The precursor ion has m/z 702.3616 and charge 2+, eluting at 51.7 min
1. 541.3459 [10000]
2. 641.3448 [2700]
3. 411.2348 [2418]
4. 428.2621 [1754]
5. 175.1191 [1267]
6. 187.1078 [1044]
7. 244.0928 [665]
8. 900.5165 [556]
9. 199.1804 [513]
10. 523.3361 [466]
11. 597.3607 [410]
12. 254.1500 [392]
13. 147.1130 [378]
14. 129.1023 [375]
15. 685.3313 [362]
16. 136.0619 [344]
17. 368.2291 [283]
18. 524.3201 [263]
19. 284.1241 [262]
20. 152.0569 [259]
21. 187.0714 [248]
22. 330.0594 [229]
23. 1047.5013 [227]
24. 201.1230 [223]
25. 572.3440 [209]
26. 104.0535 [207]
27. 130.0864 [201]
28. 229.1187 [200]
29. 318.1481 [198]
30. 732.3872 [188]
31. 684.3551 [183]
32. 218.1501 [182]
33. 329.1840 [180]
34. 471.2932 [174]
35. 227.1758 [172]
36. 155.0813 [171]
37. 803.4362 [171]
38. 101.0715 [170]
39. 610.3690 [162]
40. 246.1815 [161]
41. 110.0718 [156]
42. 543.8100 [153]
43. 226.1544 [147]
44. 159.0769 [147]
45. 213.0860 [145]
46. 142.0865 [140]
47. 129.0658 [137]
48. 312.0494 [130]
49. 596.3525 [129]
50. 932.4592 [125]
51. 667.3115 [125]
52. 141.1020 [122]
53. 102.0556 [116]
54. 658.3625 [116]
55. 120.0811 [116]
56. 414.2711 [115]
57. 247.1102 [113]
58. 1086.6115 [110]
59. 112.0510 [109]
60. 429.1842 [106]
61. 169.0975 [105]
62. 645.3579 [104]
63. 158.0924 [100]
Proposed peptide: GEMK[+58.0055]GSAITGPVAK
Match probability: 40%
Observed mass: 1402.709 Da
Ions assigned: 900.5165: y10 | 147.1130: y1 | 129.1023: y1-H2O | 187.0714: b2 | 201.1230: y2-NH3 | 572.3440: y6 | 104.0535: imm M | 130.0864: y1-NH3 | 218.1501: y2 | 471.2932: y5 | 543.8100: y11^2 | 159.0769: a2 | 102.0556: imm E | 414.2711: y4 | 1086.6115: y11

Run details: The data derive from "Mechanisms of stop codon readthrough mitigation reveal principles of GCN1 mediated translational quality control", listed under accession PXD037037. Species listed for the study: Caenorhabditis elegans and Homo sapiens. Digestion enzyme: trypsin. Data were collected with HCD fragmentation on Q Exactive HF.